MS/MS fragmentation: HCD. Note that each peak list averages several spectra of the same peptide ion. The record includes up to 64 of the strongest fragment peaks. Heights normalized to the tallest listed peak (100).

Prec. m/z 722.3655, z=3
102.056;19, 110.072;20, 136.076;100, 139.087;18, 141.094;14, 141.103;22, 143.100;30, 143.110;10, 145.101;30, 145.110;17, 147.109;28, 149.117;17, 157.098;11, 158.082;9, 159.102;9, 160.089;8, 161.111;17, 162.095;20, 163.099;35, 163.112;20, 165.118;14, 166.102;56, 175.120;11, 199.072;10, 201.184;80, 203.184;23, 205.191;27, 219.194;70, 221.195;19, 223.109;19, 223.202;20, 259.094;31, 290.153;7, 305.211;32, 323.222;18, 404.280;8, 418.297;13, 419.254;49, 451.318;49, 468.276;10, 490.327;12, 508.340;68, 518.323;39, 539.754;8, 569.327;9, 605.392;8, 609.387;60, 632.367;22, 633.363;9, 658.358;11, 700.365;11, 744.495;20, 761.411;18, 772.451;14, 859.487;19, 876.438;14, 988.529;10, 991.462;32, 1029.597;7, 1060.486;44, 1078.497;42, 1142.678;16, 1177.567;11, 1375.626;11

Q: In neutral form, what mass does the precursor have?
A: 2164.075 Da = 3 × (m/z − 1.00728).

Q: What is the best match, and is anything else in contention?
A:
#1 [+304.2054]-NVNEDDSVESYTGK[+304.2054] [99%]

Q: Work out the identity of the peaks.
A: 451.318 (y1), 508.340 (y2), 609.387 (y3), 772.451 (y4), 859.487 (y5), 988.529 (y6), 419.254 (b1), 518.323 (b2), 632.367 (b3), 761.411 (b4), 876.438 (b5), 991.462 (b6), 1078.497 (b7), 1177.567 (b8), 1060.486 (b7-H2O), 1375.626 (b10-H2O), 490.327 (a2), 102.056 (imm E), 136.076 (imm Y), 305.211 (intact tag), 633.363 (b3 M+1)

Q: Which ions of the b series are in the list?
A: b1, b2, b3, b4, b5, b6, b7 and b8.

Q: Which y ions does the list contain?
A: y1, y2, y3, y4, y5 and y6.